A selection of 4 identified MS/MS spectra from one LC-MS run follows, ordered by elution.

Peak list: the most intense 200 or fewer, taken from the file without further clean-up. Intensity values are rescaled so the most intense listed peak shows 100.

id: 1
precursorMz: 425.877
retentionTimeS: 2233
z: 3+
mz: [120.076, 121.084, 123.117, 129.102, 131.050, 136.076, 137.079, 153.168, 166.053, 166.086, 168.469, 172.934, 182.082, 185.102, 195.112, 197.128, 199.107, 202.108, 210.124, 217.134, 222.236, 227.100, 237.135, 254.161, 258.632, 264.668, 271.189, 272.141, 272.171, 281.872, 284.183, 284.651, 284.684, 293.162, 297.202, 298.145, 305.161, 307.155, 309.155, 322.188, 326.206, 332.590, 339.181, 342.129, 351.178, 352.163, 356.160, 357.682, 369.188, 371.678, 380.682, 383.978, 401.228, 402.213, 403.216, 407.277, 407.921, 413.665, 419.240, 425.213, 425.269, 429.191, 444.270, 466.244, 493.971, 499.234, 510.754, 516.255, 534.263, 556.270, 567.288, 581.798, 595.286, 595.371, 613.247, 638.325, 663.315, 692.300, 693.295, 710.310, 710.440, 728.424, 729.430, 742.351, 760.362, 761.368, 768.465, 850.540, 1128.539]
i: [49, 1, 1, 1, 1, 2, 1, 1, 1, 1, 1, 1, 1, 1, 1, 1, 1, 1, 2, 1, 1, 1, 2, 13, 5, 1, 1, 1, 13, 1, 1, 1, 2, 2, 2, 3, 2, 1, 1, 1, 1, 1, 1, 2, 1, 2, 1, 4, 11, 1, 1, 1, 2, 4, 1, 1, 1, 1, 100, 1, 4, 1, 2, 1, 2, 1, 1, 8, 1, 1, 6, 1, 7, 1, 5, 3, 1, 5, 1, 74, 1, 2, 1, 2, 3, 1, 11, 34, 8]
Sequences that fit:
1) FPRDPEDPRF (near certain)
Modifications: none | Molecular formula: C58H82N16O17
Ions assigned:
166.086 → y1
322.188 → y2
419.240 → y3
210.124 → y3²⁺
534.263 → y4
663.315 → y5
760.362 → y6
380.682 → y6²⁺
1128.539 → y9
401.228 → b3
516.255 → b4
258.632 → b4²⁺
307.155 → b5²⁺
742.351 → b6
371.678 → b6²⁺
429.191 → b7²⁺
305.161 → y2-NH3
402.213 → y3-NH3
499.234 → b4-NH3
217.134 → a2
342.129 → DPE internal
369.188 → PRD internal
466.244 → PRDP internal
595.286 → PRDPE internal
710.310 → PRDPED internal
403.216 → y3-NH3+i
761.368 → y6+i

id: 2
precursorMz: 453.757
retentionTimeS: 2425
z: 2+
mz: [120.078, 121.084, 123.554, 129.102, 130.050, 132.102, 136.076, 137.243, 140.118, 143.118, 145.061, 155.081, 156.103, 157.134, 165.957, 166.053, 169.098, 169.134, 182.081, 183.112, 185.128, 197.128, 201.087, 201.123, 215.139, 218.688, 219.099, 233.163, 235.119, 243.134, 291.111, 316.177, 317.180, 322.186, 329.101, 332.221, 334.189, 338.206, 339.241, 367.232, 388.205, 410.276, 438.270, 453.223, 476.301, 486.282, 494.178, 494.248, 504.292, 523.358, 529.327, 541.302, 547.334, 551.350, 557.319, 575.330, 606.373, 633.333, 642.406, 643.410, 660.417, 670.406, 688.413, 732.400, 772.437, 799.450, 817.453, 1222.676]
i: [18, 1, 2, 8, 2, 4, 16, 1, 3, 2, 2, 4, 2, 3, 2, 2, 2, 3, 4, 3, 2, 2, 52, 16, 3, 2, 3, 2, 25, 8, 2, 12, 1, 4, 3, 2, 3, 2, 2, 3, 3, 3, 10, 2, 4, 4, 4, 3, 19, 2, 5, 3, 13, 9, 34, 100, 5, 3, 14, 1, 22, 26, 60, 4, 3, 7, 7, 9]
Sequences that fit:
1) HPVGLALEA (near certain)
Modifications: none | Molecular formula: C41H67N11O12
Ions assigned:
219.099 → y2
235.119 → b2
334.189 → b3
504.292 → b5
575.330 → b6
688.413 → b7
817.453 → b8
201.087 → y2-H2O
316.177 → b3-H2O
486.282 → b5-H2O
557.319 → b6-H2O
670.406 → b7-H2O
799.450 → b8-H2O
476.301 → a5
547.334 → a6
660.417 → a7
157.134 → LA-CO internal
169.134 → PV-CO internal
185.128 → LA internal
197.128 → PV internal
215.139 → LE-CO internal
243.134 → LE internal
367.232 → PVGL internal
438.270 → PVGLA internal
317.180 → b3-H2O+i

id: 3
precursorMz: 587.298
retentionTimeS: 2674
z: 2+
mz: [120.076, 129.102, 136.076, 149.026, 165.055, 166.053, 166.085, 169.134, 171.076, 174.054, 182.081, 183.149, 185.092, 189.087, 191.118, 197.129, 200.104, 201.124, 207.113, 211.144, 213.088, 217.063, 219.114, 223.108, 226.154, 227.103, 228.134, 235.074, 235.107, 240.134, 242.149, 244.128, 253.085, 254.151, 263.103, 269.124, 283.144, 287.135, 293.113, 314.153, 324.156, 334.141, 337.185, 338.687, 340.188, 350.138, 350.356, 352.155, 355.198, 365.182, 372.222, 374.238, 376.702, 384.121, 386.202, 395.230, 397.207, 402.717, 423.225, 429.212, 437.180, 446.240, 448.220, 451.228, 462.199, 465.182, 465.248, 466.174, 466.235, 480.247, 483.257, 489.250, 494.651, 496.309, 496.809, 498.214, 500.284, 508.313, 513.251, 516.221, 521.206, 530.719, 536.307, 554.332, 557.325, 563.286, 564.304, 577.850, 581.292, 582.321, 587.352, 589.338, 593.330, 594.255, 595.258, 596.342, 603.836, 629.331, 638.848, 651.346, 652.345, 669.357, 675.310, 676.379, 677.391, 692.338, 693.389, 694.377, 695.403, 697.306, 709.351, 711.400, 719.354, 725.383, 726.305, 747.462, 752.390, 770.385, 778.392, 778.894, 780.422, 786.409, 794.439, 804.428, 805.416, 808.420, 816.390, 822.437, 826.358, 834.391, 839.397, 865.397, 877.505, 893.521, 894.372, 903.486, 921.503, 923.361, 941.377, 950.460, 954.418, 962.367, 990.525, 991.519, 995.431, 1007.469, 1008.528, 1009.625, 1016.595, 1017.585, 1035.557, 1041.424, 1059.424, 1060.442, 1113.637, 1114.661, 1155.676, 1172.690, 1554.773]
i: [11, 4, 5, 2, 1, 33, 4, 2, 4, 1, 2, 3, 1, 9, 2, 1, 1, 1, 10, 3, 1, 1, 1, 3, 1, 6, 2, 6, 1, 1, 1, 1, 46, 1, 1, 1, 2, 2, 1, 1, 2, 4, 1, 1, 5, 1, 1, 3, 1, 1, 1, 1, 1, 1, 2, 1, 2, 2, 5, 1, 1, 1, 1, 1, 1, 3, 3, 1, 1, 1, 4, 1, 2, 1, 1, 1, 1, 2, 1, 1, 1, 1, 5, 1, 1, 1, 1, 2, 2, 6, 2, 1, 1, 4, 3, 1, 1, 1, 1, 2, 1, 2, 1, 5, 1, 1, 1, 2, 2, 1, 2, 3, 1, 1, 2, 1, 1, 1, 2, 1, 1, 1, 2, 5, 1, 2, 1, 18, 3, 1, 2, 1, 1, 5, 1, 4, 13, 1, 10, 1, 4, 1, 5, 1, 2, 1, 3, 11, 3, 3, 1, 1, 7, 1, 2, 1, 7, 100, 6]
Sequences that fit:
1) LPEPVGTQVSM[Oxidation] (near certain)
Modifications: oxidation on M11 | Molecular formula: C50H84N12O18S
Ions assigned:
166.053 → y1
253.085 → y2
352.155 → y3
211.144 → b2
340.188 → b3
536.307 → b5
593.330 → b6
694.377 → b7
822.437 → b8
921.503 → b9
1008.528 → b10
189.087 → y2-CH4SO
235.074 → y2-H2O
334.141 → y3-H2O
462.199 → y4-H2O
816.390 → y8-H2O
804.428 → b8-H2O
805.416 → b8-NH3
903.486 → b9-H2O
990.525 → b10-H2O
183.149 → a2
508.313 → a5
794.439 → a8
254.151 → PVG internal
269.124 → GTQ-H2O internal
287.135 → GTQ internal
324.156 → PEP internal
355.198 → PVGT internal
386.202 → VGTQ internal
423.225 → PEPV internal
480.247 → PEPVG internal
483.257 → PVGTQ internal
581.292 → PEPVGT internal
582.321 → PVGTQV internal

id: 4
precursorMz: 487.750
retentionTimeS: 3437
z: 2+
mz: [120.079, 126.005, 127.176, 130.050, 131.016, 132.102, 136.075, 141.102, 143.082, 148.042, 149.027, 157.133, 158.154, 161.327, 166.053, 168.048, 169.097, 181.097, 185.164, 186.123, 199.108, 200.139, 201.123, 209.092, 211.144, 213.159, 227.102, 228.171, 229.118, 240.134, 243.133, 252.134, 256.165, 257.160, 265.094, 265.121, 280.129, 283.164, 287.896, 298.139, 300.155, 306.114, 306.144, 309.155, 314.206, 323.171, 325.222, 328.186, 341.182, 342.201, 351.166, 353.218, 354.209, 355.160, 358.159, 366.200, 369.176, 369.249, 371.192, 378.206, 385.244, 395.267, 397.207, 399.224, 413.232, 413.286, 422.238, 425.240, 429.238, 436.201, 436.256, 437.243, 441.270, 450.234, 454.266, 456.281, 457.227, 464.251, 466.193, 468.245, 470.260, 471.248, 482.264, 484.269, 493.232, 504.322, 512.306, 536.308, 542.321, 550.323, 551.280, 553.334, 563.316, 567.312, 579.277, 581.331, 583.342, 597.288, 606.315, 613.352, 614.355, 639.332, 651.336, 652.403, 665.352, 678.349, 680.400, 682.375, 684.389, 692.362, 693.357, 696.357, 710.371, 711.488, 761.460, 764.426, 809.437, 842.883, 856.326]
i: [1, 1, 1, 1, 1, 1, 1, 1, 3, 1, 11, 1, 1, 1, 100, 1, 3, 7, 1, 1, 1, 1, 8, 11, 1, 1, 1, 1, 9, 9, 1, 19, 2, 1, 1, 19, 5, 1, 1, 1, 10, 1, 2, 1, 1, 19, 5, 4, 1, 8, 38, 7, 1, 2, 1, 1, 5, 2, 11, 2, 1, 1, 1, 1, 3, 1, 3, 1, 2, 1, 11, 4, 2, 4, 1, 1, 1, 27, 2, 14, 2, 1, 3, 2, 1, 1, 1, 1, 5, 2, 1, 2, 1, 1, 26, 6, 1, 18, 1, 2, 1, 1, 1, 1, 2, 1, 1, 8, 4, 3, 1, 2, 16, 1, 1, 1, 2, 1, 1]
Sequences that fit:
1) EPAAIDLVM[Oxidation] (near certain)
Modifications: oxidation on M9 | Molecular formula: C42H71N9O15S
Ions assigned:
166.053 → y1
265.121 → y2
378.206 → y3
493.232 → y4
606.315 → y5
227.102 → b2
298.139 → b3
369.176 → b4
482.264 → b5
597.288 → b6
710.371 → b7
809.437 → b8
148.042 → y1-H2O
201.123 → y2-CH4SO
314.206 → y3-CH4SO
542.321 → y5-CH4SO
613.352 → y6-CH4SO
684.389 → y7-CH4SO
209.092 → b2-H2O
280.129 → b3-H2O
351.166 → b4-H2O
464.251 → b5-H2O
579.277 → b6-H2O
692.362 → b7-H2O
199.108 → a2
341.182 → a4
454.266 → a5
682.375 → a7
141.102 → PA-CO internal
143.082 → AA internal
169.097 → PA internal
185.164 → LV-CO internal
213.159 → LV internal
229.118 → ID internal
240.134 → PAA internal
256.165 → AAI internal
300.155 → AID internal
328.186 → DLV internal
342.201 → IDL internal
353.218 → PAAI internal
371.192 → AAID internal
441.270 → IDLV internal
468.245 → PAAID internal
581.331 → PAAIDL internal
614.355 → y6-CH4SO+i

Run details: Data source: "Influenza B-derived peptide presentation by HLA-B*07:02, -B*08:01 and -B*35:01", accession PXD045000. Organism: Homo sapiens. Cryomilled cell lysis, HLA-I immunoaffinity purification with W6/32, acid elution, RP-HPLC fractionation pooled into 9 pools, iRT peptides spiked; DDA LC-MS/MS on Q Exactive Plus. Recorded for this sample: strain: C1R.B*35:01; material: B-lymphoblastoid cells; genotype: transfected with HLA-B*35:01; treatment: uninfected; extract: HLA class I peptides immunopurified with W6/32 antibody; fraction: pool 7. Protease digestion: not performed.